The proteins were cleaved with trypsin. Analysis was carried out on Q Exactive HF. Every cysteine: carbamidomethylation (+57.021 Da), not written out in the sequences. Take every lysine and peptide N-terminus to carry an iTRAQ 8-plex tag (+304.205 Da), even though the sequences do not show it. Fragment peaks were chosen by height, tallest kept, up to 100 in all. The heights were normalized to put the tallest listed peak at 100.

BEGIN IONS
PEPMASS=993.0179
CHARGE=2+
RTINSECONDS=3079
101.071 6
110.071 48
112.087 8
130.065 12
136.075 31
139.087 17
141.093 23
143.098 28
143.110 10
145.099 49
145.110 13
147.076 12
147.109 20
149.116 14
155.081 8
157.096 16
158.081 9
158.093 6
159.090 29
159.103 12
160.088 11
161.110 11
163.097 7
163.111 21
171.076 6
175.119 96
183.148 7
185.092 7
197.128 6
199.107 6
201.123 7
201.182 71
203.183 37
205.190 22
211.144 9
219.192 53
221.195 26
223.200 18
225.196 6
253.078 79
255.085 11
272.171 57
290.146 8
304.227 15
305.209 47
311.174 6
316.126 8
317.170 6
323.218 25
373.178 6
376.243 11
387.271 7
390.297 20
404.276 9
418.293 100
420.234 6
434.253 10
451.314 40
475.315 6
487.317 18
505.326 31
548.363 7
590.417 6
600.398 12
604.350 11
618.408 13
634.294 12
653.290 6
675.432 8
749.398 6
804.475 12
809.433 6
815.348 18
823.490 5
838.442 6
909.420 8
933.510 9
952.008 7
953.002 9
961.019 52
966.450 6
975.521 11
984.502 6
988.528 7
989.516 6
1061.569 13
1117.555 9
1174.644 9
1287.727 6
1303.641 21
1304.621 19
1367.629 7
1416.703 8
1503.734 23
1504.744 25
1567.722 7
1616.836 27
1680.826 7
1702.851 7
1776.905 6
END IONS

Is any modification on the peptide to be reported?
Yes, specifically oxidation on M12.

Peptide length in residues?
The peptide has 14 residues.

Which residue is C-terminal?
R, arginine.

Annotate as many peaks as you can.
175.12 = y1 +R, 290.15 = y2 +D, 1367.63 = y11, 1567.72 = y13 +SI, 418.29 = b1 +L, 505.33 = b2 +S, 618.41 = b3 +I, 675.43 = b4 +G, 804.48 = b5 +E, 933.51 = b6 +E, 1061.57 = b7 +Q, 1174.64 = b8 +L, 1287.73 = b9 +I, 158.09 = y1-NH3, 373.18 = y3-CH4SO, 634.29 = y5-CH4SO, 1117.56 = y9-CH4SO, 1416.70 = y12-CH4SO, 1503.73 = y13-CH4SO, 487.32 = b2-H2O, 600.40 = b3-H2O, 390.30 = a1, 590.42 = a3, 961.02 = prec-CH4SO²⁺, 984.50 = prec-NH3²⁺, 101.07 = Q immonium, 112.09 = R-NH3 immonium, 305.21 = cleaved tag, 1504.74 = y13-CH4SO isotope

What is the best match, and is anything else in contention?
LSIGEEQLINFM(+15.99)DR 99%

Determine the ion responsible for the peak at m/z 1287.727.
You are looking at b9 at m/z 1287.727, which corresponds to the first 9 residues (LSIGEEQLI), charge 1+.

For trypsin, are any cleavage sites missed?
Zero.

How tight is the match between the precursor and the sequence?
The computed m/z is 993.0194; the error is therefore -1.5 ppm.

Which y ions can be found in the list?
y1, y2, y11 and y13.